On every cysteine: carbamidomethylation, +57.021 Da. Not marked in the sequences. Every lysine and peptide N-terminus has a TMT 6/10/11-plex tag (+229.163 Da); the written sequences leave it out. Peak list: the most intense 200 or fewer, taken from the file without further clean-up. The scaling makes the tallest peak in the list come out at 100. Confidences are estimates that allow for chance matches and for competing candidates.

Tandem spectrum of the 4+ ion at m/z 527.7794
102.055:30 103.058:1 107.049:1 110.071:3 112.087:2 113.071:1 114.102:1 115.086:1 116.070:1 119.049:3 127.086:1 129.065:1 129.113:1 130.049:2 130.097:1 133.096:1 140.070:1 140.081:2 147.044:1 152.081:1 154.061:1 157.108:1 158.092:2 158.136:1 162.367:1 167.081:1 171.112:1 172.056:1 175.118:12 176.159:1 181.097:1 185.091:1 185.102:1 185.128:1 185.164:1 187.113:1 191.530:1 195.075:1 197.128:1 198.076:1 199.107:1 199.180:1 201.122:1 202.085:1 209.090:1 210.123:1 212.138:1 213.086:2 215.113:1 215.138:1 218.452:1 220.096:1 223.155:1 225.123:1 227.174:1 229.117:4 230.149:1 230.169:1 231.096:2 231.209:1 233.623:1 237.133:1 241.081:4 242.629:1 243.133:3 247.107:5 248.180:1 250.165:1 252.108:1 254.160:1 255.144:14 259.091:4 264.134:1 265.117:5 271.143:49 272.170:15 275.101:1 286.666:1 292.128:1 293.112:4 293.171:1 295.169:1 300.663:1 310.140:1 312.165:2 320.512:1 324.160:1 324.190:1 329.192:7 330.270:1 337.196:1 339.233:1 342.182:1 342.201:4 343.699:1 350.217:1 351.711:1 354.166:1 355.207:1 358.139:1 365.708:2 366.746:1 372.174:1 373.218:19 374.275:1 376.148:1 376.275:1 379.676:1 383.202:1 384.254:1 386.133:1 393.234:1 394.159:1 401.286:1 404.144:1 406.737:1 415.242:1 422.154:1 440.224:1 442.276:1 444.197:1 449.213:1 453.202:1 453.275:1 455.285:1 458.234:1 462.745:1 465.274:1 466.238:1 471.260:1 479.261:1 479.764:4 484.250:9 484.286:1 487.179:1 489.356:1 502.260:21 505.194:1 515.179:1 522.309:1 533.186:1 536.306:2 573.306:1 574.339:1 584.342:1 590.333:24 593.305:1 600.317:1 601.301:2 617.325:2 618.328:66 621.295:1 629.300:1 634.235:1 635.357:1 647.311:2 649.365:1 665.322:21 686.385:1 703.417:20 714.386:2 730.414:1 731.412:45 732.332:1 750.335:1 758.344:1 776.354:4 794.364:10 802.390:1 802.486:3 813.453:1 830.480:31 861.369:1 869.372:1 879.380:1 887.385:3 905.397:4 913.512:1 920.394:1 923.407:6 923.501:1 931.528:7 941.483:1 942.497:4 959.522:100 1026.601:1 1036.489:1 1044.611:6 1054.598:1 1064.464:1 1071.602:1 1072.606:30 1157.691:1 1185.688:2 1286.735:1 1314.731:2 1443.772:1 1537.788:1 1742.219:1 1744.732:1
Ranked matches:
1. HNHIVELIEEYETPR [high]
Molecular formula: C91[13C]4H147N24[15N]O29
Calculated mass: 2107.0901 Da
Error: -0.8 ppm
Intensity explained: 81%
Backbone bonds with an ion: 12 of 14
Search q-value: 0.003
Species: Nematostella vectensis
Order not fixed by the main ion series: H1-H3
Fragment assignments: b(6) 959.522 | b(3) 618.328 | b(4) 731.412 | b(5) 830.480 | imm(E) 102.055 | b(7) 1072.606 | a(3) 590.333 | y(4) 502.260 | y(5) 665.322 | a(4) 703.417 | y(3) 373.218 | y(2) 272.170 | y(2)-NH3 255.144 | y(1) 175.118 | y(6) 794.364 | y(4)-H2O 484.250 | a(6) 931.528 | a(7) 1044.611 | y(7) 923.407 | internal EY-CO 265.117 | internal EE-H2O 241.081 | internal EY 293.112 | internal IVE 342.201 | y(6)-H2O 776.354 | internal VE 229.117 | internal EE 259.091 | y(7)-H2O 905.397 | b(6)-NH3 942.497 | a(5) 802.486 | imm(H) 110.071 | internal EL 243.133 | internal ET-H2O 213.086 | b(8) 1185.688 | y(5)-H2O 647.311 | y(1)-NH3 158.092 | b(9) 1314.731 | internal ET 231.096 | imm(R-NH3) 112.087 | b(3)-NH3 601.301 | b(4)-NH3 714.386 | internal EY-H2O 275.101 | internal EEY-H2O 404.144 | y(5)-H2O^2 324.160 | internal EL-CO 215.138 | b(6)-H2O^2 471.260 | whole tag 230.169 | b(7)-H2O 1054.598 | internal LI-CO 199.180 | internal IEE 372.174 | a(8) 1157.691 | y(3)-H2O 355.207 | internal LI 227.174 | internal YET-H2O 376.148 | b(5)-NH3 813.453 | internal VE-CO 201.122 | y(3)^2 187.113 | internal YET 394.159 | imm(E) 13C 103.058 | y(2)-H2O 254.160 | y(1)-H2O 157.108 | internal EEY 422.154 | internal IVEL 455.285 | a(1) 339.233 | b(3)-H2O 600.317 | y(4)-H2O^2 242.629 | a(9) 1286.735 | internal HIVE 479.261 | internal TP 199.107 | b(5)-H2O^2 406.737 | b(8)-H2O^2 584.342 | b(3)-H2O^2 300.663 | internal IVE-H2O 324.190 | internal TP-H2O 181.097 | y(8) 1036.489 | b(10) 1443.772 | internal IEE-H2O 354.166 | imm(R) 129.113 | y(7)-H2O^2 453.202 | b(6)^3 320.512 | internal NH 252.108 | internal TP-CO 171.112 | a(2) 453.275 | internal HIV 350.217 | internal EL-H2O 225.123

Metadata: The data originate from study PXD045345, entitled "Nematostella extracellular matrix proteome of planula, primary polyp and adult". The sample originates from Nematostella vectensis. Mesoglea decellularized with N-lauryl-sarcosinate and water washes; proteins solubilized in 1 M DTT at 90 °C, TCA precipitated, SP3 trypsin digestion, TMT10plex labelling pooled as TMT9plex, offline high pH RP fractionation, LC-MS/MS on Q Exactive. Experimental condition: material: decellularized mesoglea (extracellular matrix). Proteolytic enzyme: trypsin. Instrument for these spectra: Q Exactive.